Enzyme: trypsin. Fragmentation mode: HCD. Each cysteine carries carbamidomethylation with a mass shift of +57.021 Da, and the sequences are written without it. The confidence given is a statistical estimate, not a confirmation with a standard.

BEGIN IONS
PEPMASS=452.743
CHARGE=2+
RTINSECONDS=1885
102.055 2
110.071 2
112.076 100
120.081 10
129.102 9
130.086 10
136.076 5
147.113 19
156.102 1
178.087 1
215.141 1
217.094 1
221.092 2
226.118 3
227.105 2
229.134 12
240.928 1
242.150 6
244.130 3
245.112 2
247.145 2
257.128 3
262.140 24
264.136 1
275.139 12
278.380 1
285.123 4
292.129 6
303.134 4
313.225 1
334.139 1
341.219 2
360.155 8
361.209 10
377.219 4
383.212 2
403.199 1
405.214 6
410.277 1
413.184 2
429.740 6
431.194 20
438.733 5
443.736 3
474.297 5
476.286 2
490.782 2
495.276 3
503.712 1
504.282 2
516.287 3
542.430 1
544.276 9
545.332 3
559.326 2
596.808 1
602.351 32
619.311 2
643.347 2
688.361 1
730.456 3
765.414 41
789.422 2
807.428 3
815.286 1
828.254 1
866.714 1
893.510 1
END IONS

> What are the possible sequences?
(+42.01)-PYGALVDK
Reliability: very strong, 99%
Competing matches: none found

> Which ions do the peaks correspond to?
a(1) at 112.076, y(1)-H2O at 129.102, y(1)-NH3 at 130.086, imm(Y) at 136.076, y(1) at 147.113, internal-YG at 221.092, y(4)-NH3^2 at 229.134, internal-GAL at 242.150, y(2)-H2O at 244.130, y(2)-NH3 at 245.112, y(2) at 262.140, a(2) at 275.139, b(2)-H2O at 285.123, internal-YGA at 292.129, b(2) at 303.134, internal-GALV at 341.219, b(3) at 360.155, y(3) at 361.209, y(7)^2 at 383.212, a(4) at 403.199, internal-YGAL at 405.214, b(4)-H2O at 413.184, b(4) at 431.194, precursor-H2O^2 at 443.736, y(4) at 474.297, b(5) at 544.276, y(5) at 545.332, y(6) at 602.351, b(6) at 643.347, y(7) at 765.414

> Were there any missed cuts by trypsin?
Missed sites: 0.

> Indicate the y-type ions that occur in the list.
y1, y2, y3, y4, y5, y6 and y7.

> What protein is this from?
Collagen alpha-1(VI) chain (COL6A1, P12109), residues 54 to 61.

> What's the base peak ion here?
Peak m/z 112.076 -> a(1): the first residue (P), charge 1+, minus CO.